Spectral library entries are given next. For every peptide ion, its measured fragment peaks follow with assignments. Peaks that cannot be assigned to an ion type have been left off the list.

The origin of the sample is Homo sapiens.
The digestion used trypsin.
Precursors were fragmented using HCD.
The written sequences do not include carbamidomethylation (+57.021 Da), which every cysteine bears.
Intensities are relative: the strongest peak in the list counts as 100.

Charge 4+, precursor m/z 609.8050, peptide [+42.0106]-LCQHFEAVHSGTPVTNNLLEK
110.072 100 imm H
120.081 61 imm F
128.107 86 a1
129.102 37 y1-H2O
130.086 24 y1-NH3
147.113 36 y1
201.123 63 VT internal
216.098 19 TN internal
229.094 19 NN internal
258.145 31 y2-H2O
276.156 29 y2
316.132 15 b2
330.140 18 TNN internal
342.178 23 NNL internal
389.239 40 y3
443.226 19 TNNL internal
502.323 19 y4
581.248 19 b4
582.768 19 b9^2
616.368 21 y5
645.787 20 b11-H2O^2
654.794 17 b11^2
696.310 67 b12-H2O^2
705.317 29 b12^2
730.411 31 y6
831.459 62 y7
928.400 26 b7
Match confidence: very high